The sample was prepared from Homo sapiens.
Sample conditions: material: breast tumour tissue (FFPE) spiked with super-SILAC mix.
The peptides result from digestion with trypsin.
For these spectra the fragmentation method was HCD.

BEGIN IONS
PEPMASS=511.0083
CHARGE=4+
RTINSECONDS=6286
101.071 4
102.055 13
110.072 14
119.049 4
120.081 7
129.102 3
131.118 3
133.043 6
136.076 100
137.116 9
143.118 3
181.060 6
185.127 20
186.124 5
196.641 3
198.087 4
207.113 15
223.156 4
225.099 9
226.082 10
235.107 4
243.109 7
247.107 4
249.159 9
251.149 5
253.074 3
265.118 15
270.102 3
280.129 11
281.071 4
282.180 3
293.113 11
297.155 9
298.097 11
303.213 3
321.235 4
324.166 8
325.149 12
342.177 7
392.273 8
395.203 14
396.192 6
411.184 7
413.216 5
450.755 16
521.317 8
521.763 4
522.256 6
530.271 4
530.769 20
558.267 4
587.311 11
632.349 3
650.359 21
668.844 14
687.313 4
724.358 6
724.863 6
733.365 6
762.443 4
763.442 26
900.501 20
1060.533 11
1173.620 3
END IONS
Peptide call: QNVAYQYLC(+57.02)RLEEAKR
Certainty: good, 90%
Elemental formula: C88H141N27O27S
Error: -8.3 ppm
Backbone bonds with an ion: 4 of 15
Stretches of unproven order: Q1-N2, Y5-A14, K15-R16
Identified fragments: 101.071: a1; 102.055: E immonium; 133.043: C(cam) immonium; 136.076: Y immonium; 225.099: b2-18; 226.082: b2-17; 243.109: b2; 303.213: y2; 324.166: b3-18; 325.149: b3-17; 342.177: b3; 395.203: b4-18; 396.192: b4-17; 413.216: b4; 558.267: b5-18; 687.313: b6-17; 724.863: y11-17^2